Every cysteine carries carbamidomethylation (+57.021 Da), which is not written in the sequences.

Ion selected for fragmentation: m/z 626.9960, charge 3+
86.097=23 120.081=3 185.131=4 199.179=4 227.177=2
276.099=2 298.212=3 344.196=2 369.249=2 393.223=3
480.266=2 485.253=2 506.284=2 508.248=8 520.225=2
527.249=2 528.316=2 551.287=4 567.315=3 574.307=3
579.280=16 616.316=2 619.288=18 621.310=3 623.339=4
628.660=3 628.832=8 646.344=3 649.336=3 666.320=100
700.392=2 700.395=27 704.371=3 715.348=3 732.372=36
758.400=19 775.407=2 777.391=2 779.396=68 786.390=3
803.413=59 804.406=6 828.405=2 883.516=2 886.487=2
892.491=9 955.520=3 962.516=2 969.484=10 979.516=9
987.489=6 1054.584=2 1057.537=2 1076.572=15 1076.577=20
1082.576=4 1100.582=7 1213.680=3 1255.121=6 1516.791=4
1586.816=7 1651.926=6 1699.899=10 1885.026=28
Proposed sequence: M[Oxidation]QPFVIAPSILSADFAR [very high, 99%]
Mods: oxidation on M1; Elemental formula: C86H135N21O24S; Calculated monoisotopic mass: 1877.9710 Da; Share of listed intensity explained: 67%; Bond coverage: 12 of 16; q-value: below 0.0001; Organism: Pseudomonas fluorescens; Observed mass: 1877.966 Da; Residues the ladder does not order: M1-Q2, P3-F4, F15-R17
Peak annotations: [(86.10, "Imm-L/I"), (120.08, "Imm-F"), (276.10, "b2"), (344.20, "internal-PFV"), (393.22, "y3"), (508.25, "y4"), (520.23, "b4"), (528.32, "internal-PFVIA"), (574.31, "y11²⁺"), (579.28, "y5"), (619.29, "b5"), (621.31, "precursor-NH3³⁺"), (666.32, "y6"), (715.35, "b6-NH3"), (732.37, "b6"), (779.40, "y7"), (786.39, "b7-NH3"), (803.41, "b7"), (892.49, "y8"), (969.48, "b9-H2O"), (979.52, "y9"), (987.49, "b9"), (1076.57, "y10"), (1082.58, "b10-H2O"), (1100.58, "b10"), (1213.68, "b11")]

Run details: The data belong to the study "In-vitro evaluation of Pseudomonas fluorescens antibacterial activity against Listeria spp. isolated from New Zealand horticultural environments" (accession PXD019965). Derived from Pseudomonas fluorescens. Sample details: material: cells; medium: BHI broth; time: 24 h growth; extract: whole-cell lysate, tryptic digest. Digested with trypsin. The measurements were made on TripleTOF 6600.